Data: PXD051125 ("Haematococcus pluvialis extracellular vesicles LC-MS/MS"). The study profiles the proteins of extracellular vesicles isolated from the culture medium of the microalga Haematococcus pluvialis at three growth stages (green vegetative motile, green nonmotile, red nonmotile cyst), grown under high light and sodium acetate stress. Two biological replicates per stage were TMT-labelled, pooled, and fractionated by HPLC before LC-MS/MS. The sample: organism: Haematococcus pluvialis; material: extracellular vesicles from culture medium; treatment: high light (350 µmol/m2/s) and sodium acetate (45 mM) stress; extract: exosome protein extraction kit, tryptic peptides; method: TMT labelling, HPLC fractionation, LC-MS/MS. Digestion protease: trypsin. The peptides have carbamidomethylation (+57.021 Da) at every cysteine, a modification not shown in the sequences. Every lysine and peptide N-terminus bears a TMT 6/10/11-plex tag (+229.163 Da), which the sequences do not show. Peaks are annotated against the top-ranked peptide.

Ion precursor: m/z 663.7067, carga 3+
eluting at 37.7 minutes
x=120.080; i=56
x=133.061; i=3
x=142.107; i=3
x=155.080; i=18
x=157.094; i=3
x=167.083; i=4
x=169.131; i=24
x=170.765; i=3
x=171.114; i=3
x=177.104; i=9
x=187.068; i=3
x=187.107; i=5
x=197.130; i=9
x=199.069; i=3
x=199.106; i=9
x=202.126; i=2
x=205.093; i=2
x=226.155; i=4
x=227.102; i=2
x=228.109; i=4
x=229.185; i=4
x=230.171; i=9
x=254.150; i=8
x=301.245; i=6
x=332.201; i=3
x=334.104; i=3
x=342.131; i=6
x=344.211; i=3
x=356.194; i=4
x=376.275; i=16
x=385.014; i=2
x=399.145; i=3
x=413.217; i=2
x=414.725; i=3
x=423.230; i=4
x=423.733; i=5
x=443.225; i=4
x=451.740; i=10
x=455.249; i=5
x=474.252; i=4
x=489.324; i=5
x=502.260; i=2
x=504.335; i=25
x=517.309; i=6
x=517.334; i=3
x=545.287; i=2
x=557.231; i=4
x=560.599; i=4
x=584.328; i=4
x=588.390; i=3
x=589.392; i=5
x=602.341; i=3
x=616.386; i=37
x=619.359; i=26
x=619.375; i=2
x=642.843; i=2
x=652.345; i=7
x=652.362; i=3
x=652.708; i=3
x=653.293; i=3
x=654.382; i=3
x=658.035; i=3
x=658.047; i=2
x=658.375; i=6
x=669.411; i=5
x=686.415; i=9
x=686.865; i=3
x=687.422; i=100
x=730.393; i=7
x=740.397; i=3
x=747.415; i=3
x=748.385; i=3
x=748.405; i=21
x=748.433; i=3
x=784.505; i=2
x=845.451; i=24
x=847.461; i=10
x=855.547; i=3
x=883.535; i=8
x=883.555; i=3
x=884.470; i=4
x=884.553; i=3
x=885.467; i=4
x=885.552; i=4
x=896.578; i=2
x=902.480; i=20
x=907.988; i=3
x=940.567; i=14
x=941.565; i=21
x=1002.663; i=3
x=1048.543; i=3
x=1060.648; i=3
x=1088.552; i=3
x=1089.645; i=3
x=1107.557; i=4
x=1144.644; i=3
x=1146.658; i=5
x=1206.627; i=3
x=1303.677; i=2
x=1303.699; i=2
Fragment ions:
* 376.275 = y1
* 504.335 = y2
* 619.359 = y3
* 748.405 = y4
* 845.451 = y5
* 423.230 = y5^2
* 902.480 = y6
* 451.740 = y6^2
* 517.309 = b3
* 616.386 = b4
* 687.422 = b5
* 883.535 = b7
* 940.567 = b8
* 1144.644 = b10
* 602.341 = y3-NH3
* 730.393 = y4-H2O
* 414.725 = y5-NH3^2
* 884.470 = y6-H2O
* 885.467 = y6-NH3
* 443.225 = y6-NH3^2
* 1088.552 = y8-H2O
* 642.843 = y10-H2O^2
* 669.411 = b5-H2O
* 301.245 = a1
* 489.324 = a3
* 588.390 = a4
* 855.547 = a7
* 658.035 = precursor-NH3^3
* 155.080 = internal GP
* 169.131 = internal PV-CO
* 171.114 = internal VA
* 197.130 = internal PV
* 199.106 = internal PE-CO
* 227.102 = internal PE
* 254.150 = internal PVG
* 342.131 = internal PED
* 120.080 = imm. F
* 230.171 = intact tag
* 658.375 = precursor-NH3^3+i
Peptide call: VSTVAPVGFGPEDQK - 99%
Modified residues: only the fixed ones; Formula: C84[13C]8H147N19[15N]2O27; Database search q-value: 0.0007; Measured neutral mass: 1988.098 Da; Stretches of unproven order: V1-T3, P6-V7